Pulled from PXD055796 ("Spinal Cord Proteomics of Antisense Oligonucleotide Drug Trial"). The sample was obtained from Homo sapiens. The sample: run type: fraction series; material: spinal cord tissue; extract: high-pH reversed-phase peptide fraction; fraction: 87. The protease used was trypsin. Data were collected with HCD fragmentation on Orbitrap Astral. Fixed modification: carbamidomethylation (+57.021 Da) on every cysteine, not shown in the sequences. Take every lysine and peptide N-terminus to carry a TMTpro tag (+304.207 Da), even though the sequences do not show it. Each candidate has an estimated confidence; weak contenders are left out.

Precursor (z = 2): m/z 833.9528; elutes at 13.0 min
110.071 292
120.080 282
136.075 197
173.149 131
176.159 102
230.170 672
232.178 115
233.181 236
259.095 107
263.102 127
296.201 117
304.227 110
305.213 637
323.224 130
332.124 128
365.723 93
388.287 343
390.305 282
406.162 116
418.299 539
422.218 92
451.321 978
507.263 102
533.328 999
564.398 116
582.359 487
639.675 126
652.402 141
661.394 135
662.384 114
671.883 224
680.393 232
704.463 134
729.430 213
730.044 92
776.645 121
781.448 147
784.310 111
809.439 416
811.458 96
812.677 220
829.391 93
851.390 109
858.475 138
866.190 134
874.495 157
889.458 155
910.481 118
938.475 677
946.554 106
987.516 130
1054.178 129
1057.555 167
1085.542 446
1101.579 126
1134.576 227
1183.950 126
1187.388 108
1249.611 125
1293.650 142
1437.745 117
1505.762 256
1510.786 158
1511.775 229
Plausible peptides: {"LDFEEFMK": "firm"}
Mods: only the fixed ones
Molecular formula: C65[13C]14H121N11[15N]4O21S
Monoisotopic mass: 1665.8933 Da
Precursor mass error: -1.4 ppm
Protein match: Mitochondrial adenyl nucleotide antiporter SLC25A24 (SLC25A24, Q6NUK1)
Position in protein: 75-82
Precursor neutral mass: 1665.891 Da
Annotated peaks: b2 at 533.33; y1 at 451.32; b5 at 938.48; whole tag at 305.21; b1 at 418.30; y2 at 582.36; b6 at 1085.54; b4 at 809.44; Imm-F at 120.08; a1 at 390.31; b3 at 680.39; y6 at 1134.58; y3 at 729.43; a6 at 1057.56; a4 at 781.45; a3 at 652.40; y4 at 858.48; y5 at 987.52; int. DF at 263.10; y7 at 1249.61; a5 at 910.48; int. FEE at 406.16; b3-H2O at 662.38; int. EE at 259.10